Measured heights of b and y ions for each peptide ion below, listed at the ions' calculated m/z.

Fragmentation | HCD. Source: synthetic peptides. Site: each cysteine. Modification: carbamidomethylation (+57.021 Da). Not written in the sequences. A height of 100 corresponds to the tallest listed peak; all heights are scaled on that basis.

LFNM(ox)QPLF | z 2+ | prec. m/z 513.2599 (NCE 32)
166.086:95.1 y1
279.170:11.3 y2
376.223:19.8 y3
522.238:23.2 b4
650.297:100.0 b5
747.349:10.8 b6

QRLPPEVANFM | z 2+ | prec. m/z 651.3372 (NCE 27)
150.058:19.5 y1
285.167:12.9 b2
297.127:46.1 y2
398.251:23.8 b3
410.737:30.6 b7++
411.170:9.7 y3
446.256:38.0 b8++
495.304:8.8 b4
503.277:38.4 b9++
576.812:57.5 b10++
721.399:41.8 b6
820.468:44.8 b7
891.505:55.6 b8
904.423:15.5 y8
1005.548:100.0 b9
1017.507:46.0 y9

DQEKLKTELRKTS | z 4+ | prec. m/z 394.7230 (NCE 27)
106.050:8.2 y1
207.098:2.8 y2
244.093:22.9 b2
251.119:0.7 b4++
278.828:1.1 y7+++
302.692:84.4 y5++
321.526:4.8 y8+++
335.193:0.9 y3
359.221:11.5 y9+++
367.214:4.9 y6++
371.708:14.4 b6++
373.135:5.4 b3
401.919:30.6 y10+++
417.738:44.5 y7++
422.232:1.2 b7++
444.933:100.0 y11+++
457.265:7.2 b11+++
481.785:21.7 y8++
486.753:10.8 b8++
487.619:13.9 y12+++
490.947:37.1 b12+++
501.230:1.6 b4
538.327:17.5 y9++
602.375:2.4 y10++
604.378:2.9 y5
614.314:1.7 b5
666.896:1.3 y11++
733.420:1.4 y6
742.409:1.4 b6
834.468:2.4 y7

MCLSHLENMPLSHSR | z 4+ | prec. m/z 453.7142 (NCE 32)
175.119:7.1 y1
200.109:6.8 y3++
243.625:6.7 y4++
262.151:12.5 y2
292.078:10.4 b2
315.130:1.7 b5++
348.693:36.3 y6++
399.210:22.8 y3
414.213:3.5 y7++
436.194:3.5 b7++
440.887:4.7 y11+++
469.898:4.8 y12+++
471.235:2.2 y8++
486.242:77.3 y4
493.215:16.5 b8++
507.593:4.9 y13+++
535.756:3.0 y9++
558.735:1.6 b9++
560.936:5.8 y14+++
592.298:4.0 y10++
599.326:35.0 y5
629.253:2.7 b5
660.828:3.7 y11++
696.379:100.0 y6
704.344:6.0 y12++
742.337:2.4 b6
827.419:4.7 y7
871.380:2.3 b7
941.462:4.5 y8
985.423:21.5 b8
1070.505:3.0 y9
1116.464:2.6 b9
1183.589:1.6 y10

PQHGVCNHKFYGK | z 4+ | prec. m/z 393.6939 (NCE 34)
147.113:38.6 y1
182.092:72.6 b3++
204.134:100.0 y2
210.603:21.7 b4++
226.119:27.7 b2
260.137:7.7 b5++
321.684:7.7 y5++
340.153:6.2 b6++
353.503:18.4 b9+++
363.178:23.0 b3
367.198:69.6 y3
390.214:9.9 y6++
397.174:4.5 b7++
402.526:4.9 b10+++
420.199:26.6 b4
447.235:6.3 y7++
449.552:7.8 y11+++
465.704:6.1 b8++
514.266:71.2 y4
527.250:42.6 y8++
529.751:3.9 b9++
576.785:7.5 y9++
605.295:17.1 y10++
642.361:22.0 y5
679.298:15.7 b6
779.420:6.2 y6
793.341:9.8 b7

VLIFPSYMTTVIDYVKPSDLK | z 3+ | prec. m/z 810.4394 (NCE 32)
147.113:7.2 y1
213.160:100.0 b2
260.197:21.1 y2
326.244:37.0 b3
462.256:1.4 y4
473.312:4.7 b4
559.309:35.6 y5
589.327:1.6 y10++
687.404:17.5 y6
689.385:2.6 y12++
739.909:4.1 y13++
786.472:7.5 y7
805.429:5.6 y14++
886.961:6.8 y15++
930.477:7.4 y16++
949.535:12.0 y8
979.003:38.6 y17++
1052.537:13.2 y18++
1052.548:13.2 b9
1064.562:16.7 y9
1109.079:1.6 y19++
1177.646:22.0 y10
1276.715:9.3 y11
1377.762:11.1 y12
1478.810:10.1 y13
1609.851:5.3 y14
1772.914:1.3 y15
1859.946:1.2 y16